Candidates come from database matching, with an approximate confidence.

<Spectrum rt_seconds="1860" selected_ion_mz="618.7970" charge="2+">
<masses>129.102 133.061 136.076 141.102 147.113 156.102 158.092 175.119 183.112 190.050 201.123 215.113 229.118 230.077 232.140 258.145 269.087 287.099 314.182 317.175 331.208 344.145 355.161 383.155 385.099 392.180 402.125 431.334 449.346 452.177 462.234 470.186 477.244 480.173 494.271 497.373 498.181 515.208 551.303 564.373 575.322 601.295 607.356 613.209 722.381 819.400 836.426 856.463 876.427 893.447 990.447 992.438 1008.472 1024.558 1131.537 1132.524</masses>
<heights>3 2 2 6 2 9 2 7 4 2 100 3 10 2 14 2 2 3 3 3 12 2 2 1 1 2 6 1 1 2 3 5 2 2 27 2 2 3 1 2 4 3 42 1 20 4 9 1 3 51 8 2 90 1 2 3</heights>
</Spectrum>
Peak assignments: y1 at 175.119, y2 at 232.140, y3 at 331.208, y4 at 494.271, y5 at 607.356, y6 at 722.381, y7 at 836.426, y8 at 893.447, y9 at 1008.472, b2 at 229.118, b3 at 344.145, b5 at 515.208, y1-NH3 at 158.092, y2-NH3 at 215.113, y3-NH3 at 314.182, y4-NH3 at 477.244, y7-NH3 at 819.400, y8-NH3 at 876.427, b4-H2O at 383.155, b5-NH3 at 498.181, b6-NH3 at 613.209, a2 at 201.123, int. ND at 230.077, int. DGN at 287.099, int. DLY at 392.180, int. DGND at 402.125, immonium Y at 136.076
Interpretation: DIDGNDLYVGR
Posterior probability: 99%
Competing matches: none
Precursor error: +1.0 ppm
Intensity explained: 84%
Cleavages seen: 9 of 10
From protein: Uncharacterized protein LOC412543 isoform X1 (412543, A0A7M7R7L3)
Species: Apis mellifera

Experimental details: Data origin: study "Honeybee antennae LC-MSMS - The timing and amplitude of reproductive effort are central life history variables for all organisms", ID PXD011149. Sample: Apis mellifera. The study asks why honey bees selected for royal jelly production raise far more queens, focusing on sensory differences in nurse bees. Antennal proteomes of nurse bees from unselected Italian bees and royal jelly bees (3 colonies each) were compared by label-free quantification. Proteins were cut into peptides with trypsin. Analysis was carried out on Q Exactive.